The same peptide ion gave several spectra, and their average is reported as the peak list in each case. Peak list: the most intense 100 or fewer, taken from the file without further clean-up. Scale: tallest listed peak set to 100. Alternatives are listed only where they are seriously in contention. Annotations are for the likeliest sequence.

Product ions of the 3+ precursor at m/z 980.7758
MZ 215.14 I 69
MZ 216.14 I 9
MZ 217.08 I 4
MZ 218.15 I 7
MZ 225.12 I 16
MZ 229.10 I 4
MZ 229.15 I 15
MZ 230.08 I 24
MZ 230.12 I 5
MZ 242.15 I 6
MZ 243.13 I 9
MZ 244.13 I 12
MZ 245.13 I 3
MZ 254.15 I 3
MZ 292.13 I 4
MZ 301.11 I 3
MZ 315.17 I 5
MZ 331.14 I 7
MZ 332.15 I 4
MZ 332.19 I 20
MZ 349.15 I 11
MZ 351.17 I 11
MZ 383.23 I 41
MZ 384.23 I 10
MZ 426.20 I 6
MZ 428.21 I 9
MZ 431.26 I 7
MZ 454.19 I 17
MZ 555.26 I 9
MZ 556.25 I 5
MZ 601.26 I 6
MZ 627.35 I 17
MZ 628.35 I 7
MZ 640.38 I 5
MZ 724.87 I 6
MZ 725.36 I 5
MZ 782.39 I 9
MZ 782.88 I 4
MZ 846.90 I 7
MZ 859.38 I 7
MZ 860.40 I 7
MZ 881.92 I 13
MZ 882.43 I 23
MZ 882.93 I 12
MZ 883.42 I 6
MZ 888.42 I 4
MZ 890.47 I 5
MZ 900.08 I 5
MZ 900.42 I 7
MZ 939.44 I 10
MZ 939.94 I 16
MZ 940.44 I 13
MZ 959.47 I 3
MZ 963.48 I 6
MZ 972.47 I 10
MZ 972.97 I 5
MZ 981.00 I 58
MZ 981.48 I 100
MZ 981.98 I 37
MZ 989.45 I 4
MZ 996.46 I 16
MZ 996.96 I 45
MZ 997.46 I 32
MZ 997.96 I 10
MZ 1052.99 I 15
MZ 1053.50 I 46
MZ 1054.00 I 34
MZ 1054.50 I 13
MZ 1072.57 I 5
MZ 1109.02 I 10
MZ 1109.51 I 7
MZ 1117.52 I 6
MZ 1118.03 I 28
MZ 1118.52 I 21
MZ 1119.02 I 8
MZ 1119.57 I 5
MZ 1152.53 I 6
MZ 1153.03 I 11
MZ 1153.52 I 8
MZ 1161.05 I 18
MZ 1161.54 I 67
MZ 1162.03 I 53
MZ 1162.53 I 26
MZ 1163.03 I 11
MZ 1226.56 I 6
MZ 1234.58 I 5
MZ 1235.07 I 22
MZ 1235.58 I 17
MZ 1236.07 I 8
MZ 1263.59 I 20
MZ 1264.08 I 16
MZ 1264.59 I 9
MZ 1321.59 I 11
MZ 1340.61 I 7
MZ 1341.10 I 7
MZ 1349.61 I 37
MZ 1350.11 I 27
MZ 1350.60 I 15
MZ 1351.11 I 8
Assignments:
218.15: y2 +AK
332.19: y3 +N
431.26: y4 +V
963.48: y8
1119.57: y9 +R
881.92: y15²⁺
939.44: y16²⁺ +D
996.96: y17²⁺ +N(+0.98)
1053.50: y18²⁺ +L
1118.03: y19²⁺ +E
1161.54: y20²⁺ +S
1235.07: y21²⁺ +F
1263.59: y22²⁺ +G
1349.61: y24²⁺ +GN(+0.98)
900.08: y24³⁺
243.13: b2 +EI
989.45: b18²⁺
315.17: y3-NH3
1109.02: y19-H2O²⁺
1152.53: y20-H2O²⁺
1153.03: y20-NH3²⁺
1226.56: y21-NH3²⁺
1340.61: y24-H2O²⁺
225.12: b2-H2O
454.19: b5-H2O
601.26: b6-H2O
215.14: a2
217.08: int SE
230.08: int GN(+0.98)G
292.13: int GFS
216.14: a2 13C
882.43: y15²⁺ 13C
882.93: y15²⁺ 13C2
883.42: y15²⁺ 13C3
900.42: y24³⁺ 13C
939.94: y16²⁺ 13C
940.44: y16²⁺ 13C2
997.46: y17²⁺ 13C
997.96: y17²⁺ 13C2
1054.00: y18²⁺ 13C
1054.50: y18²⁺ 13C2
1109.51: y19-H2O²⁺ 13C
1118.52: y19²⁺ 13C
1119.02: y19²⁺ 13C2
1153.52: y20-NH3²⁺ 13C
1162.03: y20²⁺ 13C
1162.53: y20²⁺ 13C2
1163.03: y20²⁺ 13C3
1235.58: y21²⁺ 13C
1236.07: y21²⁺ 13C2
1264.08: y22²⁺ 13C
1264.59: y22²⁺ 13C2
1341.10: y24-H2O²⁺ 13C
1350.11: y24²⁺ 13C
1350.60: y24²⁺ 13C2
1351.11: y24²⁺ 13C3
Ranked matches:
  EIGN(+0.98)GFSELN(+0.98)DAEDQAERFQEQVNAK [likely]
  EIGN(+0.98)GFSELNDAEDQ(+0.98)AERFQEQVNAK [long shot]
The doubt is over which residue is modified.
Protein match: Lysine--tRNA ligase, heat inducible (lysU, P0A8N5)
Position in protein: 422-447

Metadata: The sample comes from Escherichia coli. The peptide ions were fragmented by HCD.